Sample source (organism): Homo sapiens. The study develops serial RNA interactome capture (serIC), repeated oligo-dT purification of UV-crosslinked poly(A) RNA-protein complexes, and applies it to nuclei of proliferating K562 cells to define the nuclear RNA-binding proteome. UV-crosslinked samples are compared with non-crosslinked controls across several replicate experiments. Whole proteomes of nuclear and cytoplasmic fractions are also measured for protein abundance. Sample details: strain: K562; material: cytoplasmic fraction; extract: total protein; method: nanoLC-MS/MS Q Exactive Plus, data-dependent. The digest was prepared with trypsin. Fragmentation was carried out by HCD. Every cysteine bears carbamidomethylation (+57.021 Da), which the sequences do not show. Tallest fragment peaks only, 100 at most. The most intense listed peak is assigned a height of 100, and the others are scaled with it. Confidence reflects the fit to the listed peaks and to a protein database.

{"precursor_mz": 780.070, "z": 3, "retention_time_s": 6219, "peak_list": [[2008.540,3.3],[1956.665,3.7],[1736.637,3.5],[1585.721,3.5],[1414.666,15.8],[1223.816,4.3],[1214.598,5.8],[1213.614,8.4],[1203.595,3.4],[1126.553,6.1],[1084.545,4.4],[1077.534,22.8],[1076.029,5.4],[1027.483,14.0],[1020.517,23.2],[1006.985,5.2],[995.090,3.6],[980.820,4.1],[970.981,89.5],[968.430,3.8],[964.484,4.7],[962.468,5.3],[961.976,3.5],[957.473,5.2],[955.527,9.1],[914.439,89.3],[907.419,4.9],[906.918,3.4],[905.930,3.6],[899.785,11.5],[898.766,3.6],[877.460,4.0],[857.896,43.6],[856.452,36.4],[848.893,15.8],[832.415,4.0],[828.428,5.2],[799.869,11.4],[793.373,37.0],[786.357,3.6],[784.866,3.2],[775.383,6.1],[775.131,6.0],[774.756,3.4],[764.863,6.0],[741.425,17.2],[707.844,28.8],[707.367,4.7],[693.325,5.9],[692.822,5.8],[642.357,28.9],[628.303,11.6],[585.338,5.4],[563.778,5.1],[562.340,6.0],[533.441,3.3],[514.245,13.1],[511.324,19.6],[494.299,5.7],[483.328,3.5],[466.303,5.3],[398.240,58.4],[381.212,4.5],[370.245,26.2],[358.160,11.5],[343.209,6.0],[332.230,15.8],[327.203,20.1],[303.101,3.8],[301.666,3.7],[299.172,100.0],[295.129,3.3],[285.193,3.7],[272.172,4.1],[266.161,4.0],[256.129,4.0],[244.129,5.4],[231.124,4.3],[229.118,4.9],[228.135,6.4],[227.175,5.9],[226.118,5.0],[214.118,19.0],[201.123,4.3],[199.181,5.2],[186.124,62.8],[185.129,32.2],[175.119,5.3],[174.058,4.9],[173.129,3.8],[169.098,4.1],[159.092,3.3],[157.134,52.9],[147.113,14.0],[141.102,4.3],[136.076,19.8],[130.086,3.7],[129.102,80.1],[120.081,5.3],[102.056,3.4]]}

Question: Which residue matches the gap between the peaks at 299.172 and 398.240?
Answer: Gap 99.068: valine (V), residue mass 99.068.

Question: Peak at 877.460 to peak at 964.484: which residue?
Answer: The interval measures 87.024 and matches serine (S), residue mass 87.032.

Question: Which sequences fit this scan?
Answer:
- AINVLLEGNPDTHSWEMVGKK, probability 0.99

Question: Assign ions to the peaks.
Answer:
| m/z | ion |
|---|---|
| 102.056 | E immonium |
| 129.102 | y1-H2O |
| 130.086 | y1-NH3 |
| 147.113 | y1 |
| 157.134 | a2 |
| 159.092 | W immonium |
| 185.129 | b2 |
| 186.124 | int(GK) |
| 199.181 | int(LL-CO) |
| 214.118 | int(NV) |
| 227.175 | int(LL) |
| 228.135 | int(IN) |
| 285.193 | int(VGK) |
| 299.172 | b3 |
| 327.203 | int(INV) |
| 332.230 | y3 |
| 370.245 | a4 |
| 381.212 | b4-NH3 |
| 398.240 | b4 |
| 483.328 | a5 |
| 494.299 | b5-NH3 |
| 511.324 | b5 |
| 562.340 | y5 |
| 707.844 | y12++ |
| 764.863 | y13++ |
| 784.866 | y14-NH3++ |
| 793.373 | y14++ |
| 848.893 | y15-H2O++ |
| 857.896 | y15++ |
| 877.460 | y7 |
| 905.930 | y16-NH3++ |
| 914.439 | y16++ |
| 961.976 | y17-H2O++ |
| 962.468 | y17-NH3++ |
| 964.484 | y8 |
| 970.981 | y17++ |
| 1020.517 | y18++ |
| 1077.534 | y19++ |